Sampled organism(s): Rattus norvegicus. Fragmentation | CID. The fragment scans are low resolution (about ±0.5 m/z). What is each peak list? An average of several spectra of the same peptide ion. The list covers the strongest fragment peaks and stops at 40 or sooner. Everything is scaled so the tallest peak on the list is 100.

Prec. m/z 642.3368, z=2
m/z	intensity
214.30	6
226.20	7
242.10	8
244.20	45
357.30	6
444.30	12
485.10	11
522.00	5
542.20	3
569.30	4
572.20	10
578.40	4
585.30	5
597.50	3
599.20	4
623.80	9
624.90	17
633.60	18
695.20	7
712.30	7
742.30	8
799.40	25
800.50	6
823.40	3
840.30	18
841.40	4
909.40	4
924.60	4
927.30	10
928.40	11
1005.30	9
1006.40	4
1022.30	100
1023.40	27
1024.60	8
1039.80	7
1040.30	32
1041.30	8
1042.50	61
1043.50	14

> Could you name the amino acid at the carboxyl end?
The residue is lysine (K).

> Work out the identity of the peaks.
244.20 = y2 | 357.30 = y3 | 444.30 = y4 | 572.20 = y5 | 799.40 = y7 | 1043.50 = y9 | 485.10 = b4 | 712.30 = b6 | 840.30 = b7 | 927.30 = b8 | 1040.30 = b9 | 226.20 = y2-H2O | 695.20 = b6-NH3 | 823.40 = b7-NH3 | 909.40 = b8-H2O | 800.50 = y7+i | 841.40 = b7+i | 1041.30 = b9+i

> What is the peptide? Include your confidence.
Q[Gln->pyro-Glu]EMLLNQSLPK [high]

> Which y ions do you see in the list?
y2, y3, y4, y5, y7 and y9.

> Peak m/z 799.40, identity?
m/z 799.40 represents y7, namely the last 7 residues (LNQSLPK), charge 1+.